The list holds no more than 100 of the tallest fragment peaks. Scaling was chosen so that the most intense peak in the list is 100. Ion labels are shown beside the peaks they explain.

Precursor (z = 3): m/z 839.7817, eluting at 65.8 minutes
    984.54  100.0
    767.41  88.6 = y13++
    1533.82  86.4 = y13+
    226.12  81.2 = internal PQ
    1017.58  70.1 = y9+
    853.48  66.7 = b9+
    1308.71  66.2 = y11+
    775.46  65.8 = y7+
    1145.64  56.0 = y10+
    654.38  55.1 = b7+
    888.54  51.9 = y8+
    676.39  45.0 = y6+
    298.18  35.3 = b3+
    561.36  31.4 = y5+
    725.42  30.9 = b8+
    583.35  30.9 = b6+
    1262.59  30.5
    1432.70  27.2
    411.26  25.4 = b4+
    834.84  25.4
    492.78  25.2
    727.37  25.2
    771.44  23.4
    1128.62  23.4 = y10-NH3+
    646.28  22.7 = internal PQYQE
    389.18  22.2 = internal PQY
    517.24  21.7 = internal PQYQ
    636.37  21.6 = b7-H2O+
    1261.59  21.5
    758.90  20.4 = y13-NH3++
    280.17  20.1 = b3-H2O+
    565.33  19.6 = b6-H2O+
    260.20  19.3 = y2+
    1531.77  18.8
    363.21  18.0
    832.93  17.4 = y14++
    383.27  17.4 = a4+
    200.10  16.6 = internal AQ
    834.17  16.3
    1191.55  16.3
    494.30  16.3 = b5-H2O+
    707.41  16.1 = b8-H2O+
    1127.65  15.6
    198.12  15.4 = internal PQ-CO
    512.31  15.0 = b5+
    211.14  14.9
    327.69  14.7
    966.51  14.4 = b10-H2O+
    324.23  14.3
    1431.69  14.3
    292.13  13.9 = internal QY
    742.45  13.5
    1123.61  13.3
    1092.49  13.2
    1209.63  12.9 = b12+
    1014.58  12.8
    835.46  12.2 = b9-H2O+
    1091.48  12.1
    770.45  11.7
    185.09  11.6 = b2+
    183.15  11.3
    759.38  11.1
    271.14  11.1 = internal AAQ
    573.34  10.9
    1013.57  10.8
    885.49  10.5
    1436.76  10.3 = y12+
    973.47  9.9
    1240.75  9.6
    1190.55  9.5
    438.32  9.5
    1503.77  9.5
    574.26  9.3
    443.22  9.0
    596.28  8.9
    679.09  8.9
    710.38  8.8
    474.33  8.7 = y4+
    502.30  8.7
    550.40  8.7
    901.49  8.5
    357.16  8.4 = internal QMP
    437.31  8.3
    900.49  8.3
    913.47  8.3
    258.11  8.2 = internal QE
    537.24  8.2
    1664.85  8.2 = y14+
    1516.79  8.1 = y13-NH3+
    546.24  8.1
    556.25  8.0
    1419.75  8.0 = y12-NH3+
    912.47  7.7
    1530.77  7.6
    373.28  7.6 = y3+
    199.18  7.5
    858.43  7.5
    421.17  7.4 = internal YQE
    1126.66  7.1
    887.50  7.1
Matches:
* PSLITAAAQMPQYQEIVDSTLLK	0.99
Modifications: none | Explained intensity: 64% | Bonds covered: 20 of 22 | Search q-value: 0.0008 | Protein: Transaldolase (tal, P72797) | Species: Synechocystis sp. | Measured neutral mass: 2516.323 Da

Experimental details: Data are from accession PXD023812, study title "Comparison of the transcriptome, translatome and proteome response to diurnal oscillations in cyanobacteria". Biological source: Synechocystis sp. PCC 6803 substr. GT-I. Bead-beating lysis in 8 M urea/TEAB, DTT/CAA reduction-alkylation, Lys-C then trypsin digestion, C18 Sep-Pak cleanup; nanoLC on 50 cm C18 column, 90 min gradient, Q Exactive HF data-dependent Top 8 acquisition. Digestion protease: trypsin. Spectra were acquired by HCD fragmentation; the instrument was Q Exactive HF.